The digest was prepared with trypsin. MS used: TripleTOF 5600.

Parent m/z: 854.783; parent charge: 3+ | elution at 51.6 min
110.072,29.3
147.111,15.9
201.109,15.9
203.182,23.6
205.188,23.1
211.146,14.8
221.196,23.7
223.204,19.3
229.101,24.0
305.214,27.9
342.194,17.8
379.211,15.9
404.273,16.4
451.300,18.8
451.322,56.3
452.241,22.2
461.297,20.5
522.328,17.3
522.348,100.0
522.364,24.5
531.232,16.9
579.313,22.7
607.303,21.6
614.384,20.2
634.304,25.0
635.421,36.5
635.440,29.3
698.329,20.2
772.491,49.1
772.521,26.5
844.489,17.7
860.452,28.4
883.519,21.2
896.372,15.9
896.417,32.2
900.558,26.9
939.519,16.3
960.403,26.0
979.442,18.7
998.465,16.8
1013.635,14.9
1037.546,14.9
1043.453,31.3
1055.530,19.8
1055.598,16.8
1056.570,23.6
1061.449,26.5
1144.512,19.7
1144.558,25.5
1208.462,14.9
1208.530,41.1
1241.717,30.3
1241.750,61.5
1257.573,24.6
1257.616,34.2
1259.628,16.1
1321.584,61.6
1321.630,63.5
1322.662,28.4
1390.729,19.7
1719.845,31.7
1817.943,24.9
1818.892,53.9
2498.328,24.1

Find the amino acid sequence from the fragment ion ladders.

A precursor at m/z 854.783 with charge 3+ means a neutral mass of 2561.327 Da.

y-ion ladder, read starting at the C-terminus, from H2O plus a proton (19.018):
y1 451.322: +432.304 = K(+304.21)
y2 522.348: +71.026 = A
y3 635.440: +113.092 = L/I
y4 772.491: +137.051 = H
y5 900.558: +128.067 = Q
y6 1013.635: +113.077 = L/I
Between the last y ion and the whole peptide (MH+): 1548.70 = an unresolved gap

With a proton (1.007) as the starting point, the b ladder from the N-terminus reads:
b1 452.241: +451.234 = M(+15.99) with the terminal +304.21
b? 960.403: +508.162 = an unresolved gap
b? 1061.449: +101.046 = T
b? 1208.530: +147.081 = F
b? 1321.630: +113.100 = L/I

From b 1321.630, y 1013.635 and the neutral mass: 228.08 = possibly M + P, or N + N (order not shown)

Together the steps give (itraq8)-M(ox){508.162}TFL{228.08}LQHLAK(itraq8), with each open stretch written as its mass. Mass does not tell L from I, so L stands for either.

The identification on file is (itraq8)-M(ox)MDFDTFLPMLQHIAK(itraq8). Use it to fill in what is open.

MDFD accounts for the 508.162 gap (calc. 508.163).
PM accounts for the 228.08 gap (calc. 228.093).
The whole peptide comes to 2561.331 Da, against 2561.327 measured.

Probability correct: 85%
Close rivals: (itraq8)-MM(ox)DFDTFLPMLQHIAK(itraq8), 15%
Annotated peaks under the best match: {"y1": 451.322, "y2": 522.348, "y3": 635.440, "y4": 772.491, "y5": 900.558, "y6": 1013.635, "y8": 1241.750, "b1": 452.241, "b3": 698.329, "b5": 960.403, "b6": 1061.449, "b7": 1208.530, "b8": 1321.630, "y5-17": 883.519, "b5-64": 896.417, "b6-18": 1043.453, "b8-64": 1257.616, "int. LQH": 379.211, "int. PMLQH": 607.303, "imm(H)": 110.072, "cleaved tag": 305.214}